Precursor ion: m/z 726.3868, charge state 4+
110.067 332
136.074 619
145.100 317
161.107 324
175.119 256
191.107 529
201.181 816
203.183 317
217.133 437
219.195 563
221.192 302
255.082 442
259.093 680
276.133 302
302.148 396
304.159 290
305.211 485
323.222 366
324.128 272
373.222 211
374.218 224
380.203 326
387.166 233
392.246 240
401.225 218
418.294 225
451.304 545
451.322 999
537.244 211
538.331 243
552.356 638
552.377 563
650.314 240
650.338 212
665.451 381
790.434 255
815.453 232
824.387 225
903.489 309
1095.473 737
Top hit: NVGHEISENDLLQLFQPFGVITK(+304.21) (very likely)
Modified residues: an iTRAQ 8-plex tag on K23; Chemical formula: C125[13C]7H208N33[15N]O39; Explained intensity: 24%; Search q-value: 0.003; Measured neutral mass: 2901.518 Da; Order not fixed by the main ion series: N1-E5, S7-D10, L11-V20
Peaks accounted for: 451.322 y1 | 1095.473 b10 | 552.356 y2 | 305.211 cleaved tag | 665.451 y3 | 650.314 b6 | 537.244 b5

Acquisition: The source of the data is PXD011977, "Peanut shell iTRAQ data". The sample was sourced from Arachis hypogaea. Sample details: run type: fraction series; material: shell; extract: high-pH reversed-phase peptide fraction; itraq channels: mixed treatment conditions. The digest was prepared with trypsin. Recorded on TripleTOF 5600.